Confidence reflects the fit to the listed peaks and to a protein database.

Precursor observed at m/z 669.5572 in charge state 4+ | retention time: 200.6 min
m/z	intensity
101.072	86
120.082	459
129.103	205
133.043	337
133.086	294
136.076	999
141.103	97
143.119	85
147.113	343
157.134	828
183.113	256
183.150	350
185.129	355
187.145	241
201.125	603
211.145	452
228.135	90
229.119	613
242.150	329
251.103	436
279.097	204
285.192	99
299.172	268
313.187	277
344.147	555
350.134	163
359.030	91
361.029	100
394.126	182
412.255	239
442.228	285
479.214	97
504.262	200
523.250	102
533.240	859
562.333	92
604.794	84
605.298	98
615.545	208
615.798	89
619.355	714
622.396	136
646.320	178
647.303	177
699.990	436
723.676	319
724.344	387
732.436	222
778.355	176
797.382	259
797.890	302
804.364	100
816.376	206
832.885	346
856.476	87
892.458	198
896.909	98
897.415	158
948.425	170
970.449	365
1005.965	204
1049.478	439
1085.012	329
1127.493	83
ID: LDDYASAFQGHDVGFC[Carbamidomethyl]C[Carbamidomethyl]LGTTRGK, probability 99%
Explained intensity: 54%; Bonds covered: 14 of 23; Protein: Protein HTATIP2 (HTATIP2, Q9BUP3); Residues: 75-98; Measured neutral mass: 2674.200 Da; Order not shown by the fragments: L1-D2, H11-C16, T20-G23
Peak identities: 101.072: immonium Q; 120.082: immonium F; 129.103: y1-18; 133.043: immonium C(cam); 136.076: immonium Y; 147.113: y1; 201.125: a2; 229.119: b2; 251.103: DY-28 internal; 279.097: DY internal; 344.147: b3; 350.134: DYA internal; 394.126: DDY internal; 562.333: y5; 619.355: y6; 647.303: y17^3+; 699.990: y19^3+; 723.676: y20^3+; 732.436: y7; 804.364: y14^2+; 816.376: y22^3+; 832.885: y15^2+; 892.458: y8; 896.909: y16^2+; 897.415: y16^2+ M+1; 970.449: y17^2+; 1005.965: y18^2+; 1049.478: y19^2+; 1085.012: y20^2+

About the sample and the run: Material from Homo sapiens was analysed. Experimental condition: material: colorectal tissue, microdissected cells (FFPE); clinical group: adenoma. Digestion: trypsin. The technique used to fragment the peptides was HCD.